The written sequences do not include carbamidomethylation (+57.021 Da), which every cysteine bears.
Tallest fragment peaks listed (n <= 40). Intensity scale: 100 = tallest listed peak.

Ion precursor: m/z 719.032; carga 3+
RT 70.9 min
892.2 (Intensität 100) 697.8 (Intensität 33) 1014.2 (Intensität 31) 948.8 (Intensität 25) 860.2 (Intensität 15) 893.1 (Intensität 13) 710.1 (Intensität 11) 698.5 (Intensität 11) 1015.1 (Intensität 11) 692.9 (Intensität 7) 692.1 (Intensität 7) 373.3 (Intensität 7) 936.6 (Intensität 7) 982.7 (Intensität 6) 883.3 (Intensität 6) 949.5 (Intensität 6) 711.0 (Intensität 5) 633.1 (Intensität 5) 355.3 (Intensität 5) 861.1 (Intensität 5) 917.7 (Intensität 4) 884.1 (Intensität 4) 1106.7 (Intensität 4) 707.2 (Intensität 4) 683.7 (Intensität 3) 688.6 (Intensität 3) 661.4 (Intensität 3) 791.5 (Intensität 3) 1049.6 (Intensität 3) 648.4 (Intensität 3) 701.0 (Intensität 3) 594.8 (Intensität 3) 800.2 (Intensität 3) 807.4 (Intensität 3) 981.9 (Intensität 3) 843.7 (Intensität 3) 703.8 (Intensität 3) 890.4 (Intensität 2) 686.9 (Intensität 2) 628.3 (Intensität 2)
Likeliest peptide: KMIPSYGESLIEDEKLM[Oxidation]R
Probability: 0.99
Elemental formula: C93H155N23O31S2; Theoretical neutral mass: 2154.0701 Da; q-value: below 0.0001; Source protein: Probable malate:quinone oxidoreductase 2 (mqo2, P65424); Observed mass: 2154.074 Da; Order not fixed by the main ion series: Y6-L10, D13-L16, M17-R18
Explained peaks:
892.2 (Intensität 100)[y15²⁺] 697.8 (Intensität 33)[unknown] 1014.2 (Intensität 31)[y17²⁺] 948.8 (Intensität 25)[y16²⁺] 860.2 (Intensität 15)[unknown] 893.1 (Intensität 13)[unknown] 710.1 (Intensität 11)[unknown] 698.5 (Intensität 11)[unknown] 1015.1 (Intensität 11)[unknown] 692.9 (Intensität 7)[unknown] 692.1 (Intensität 7)[unknown] 373.3 (Intensität 7)[b3] 936.6 (Intensität 7)[y7] 982.7 (Intensität 6)[unknown] 883.3 (Intensität 6)[unknown] 949.5 (Intensität 6)[unknown] 711.0 (Intensität 5)[unknown] 633.1 (Intensität 5)[unknown] 355.3 (Intensität 5)[b3-H2O] 861.1 (Intensität 5)[unknown] 917.7 (Intensität 4)[b16²⁺] 884.1 (Intensität 4)[unknown] 1106.7 (Intensität 4)[b10] 707.2 (Intensität 4)[unknown] 683.7 (Intensität 3)[unknown] 688.6 (Intensität 3)[unknown] 661.4 (Intensität 3)[unknown] 791.5 (Intensität 3)[unknown] 1049.6 (Intensität 3)[y8] 648.4 (Intensität 3)[unknown] 701.0 (Intensität 3)[unknown] 594.8 (Intensität 3)[unknown] 800.2 (Intensität 3)[y13²⁺] 807.4 (Intensität 3)[y6] 981.9 (Intensität 3)[unknown] 843.7 (Intensität 3)[y14²⁺] 703.8 (Intensität 3)[unknown] 890.4 (Intensität 2)[unknown] 686.9 (Intensität 2)[unknown] 628.3 (Intensität 2)[unknown]

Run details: Material from Staphylococcus aureus subsp. aureus str. Newman was analysed. The sample: strain: Newman; material: cells; medium: chemically defined medium without methionine; treatment: methionine addition after methionine deprivation; dose: 10 mM methionine; time: 60 min after methionine addition; method: Orbitrap Elite, label-free. Enzyme: trypsin. Fragmentation used: CID. Low-resolution MS/MS; allow 0.5 m/z on fragment masses.